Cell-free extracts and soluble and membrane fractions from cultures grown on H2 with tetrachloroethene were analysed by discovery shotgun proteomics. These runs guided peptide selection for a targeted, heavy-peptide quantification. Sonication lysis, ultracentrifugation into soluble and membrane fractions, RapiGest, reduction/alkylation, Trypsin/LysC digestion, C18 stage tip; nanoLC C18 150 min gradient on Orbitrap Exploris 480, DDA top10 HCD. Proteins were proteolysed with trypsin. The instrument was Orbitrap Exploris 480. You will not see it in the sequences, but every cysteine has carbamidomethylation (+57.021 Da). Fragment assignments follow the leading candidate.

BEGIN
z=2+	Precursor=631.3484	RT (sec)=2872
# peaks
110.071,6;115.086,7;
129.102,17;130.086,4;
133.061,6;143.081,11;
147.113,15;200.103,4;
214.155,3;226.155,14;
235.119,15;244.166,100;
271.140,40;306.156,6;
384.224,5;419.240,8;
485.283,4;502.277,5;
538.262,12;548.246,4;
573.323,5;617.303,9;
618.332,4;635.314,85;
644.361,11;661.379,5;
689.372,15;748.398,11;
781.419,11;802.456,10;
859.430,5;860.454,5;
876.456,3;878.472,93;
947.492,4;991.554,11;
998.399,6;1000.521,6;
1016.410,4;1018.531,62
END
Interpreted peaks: 147.113 y1 +K, 244.166 y2 +P, 573.323 y5 +LTD, 644.361 y6 +A, 781.419 y7 +H, 878.472 y8 +P, 991.554 y9 +L, 143.081 b2 +AA, 271.140 b3 +Q, 384.224 b4 +L, 618.332 b6 +PH, 689.372 b7 +A, 802.456 b8 +L, 1018.531 b10 +TD, 129.102 y1-H2O, 130.086 y1-NH3, 226.155 y2-H2O, 860.454 y8-H2O, 1000.521 b10-H2O, 115.086 a2, 661.379 a7, 200.103 int(AQ), 235.119 int(PH), 306.156 int(PHA), 419.240 int(LPHA), 635.314 int(PHALTD), 110.071 immonium H
Interpretation: AAQLPHALTDPK - firm
Modified residues: none
Theoretical neutral mass: 1260.6826 Da
Mass error: -0.3 ppm
Matched intensity: 88%
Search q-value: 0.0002
Neutral mass: 1260.682 Da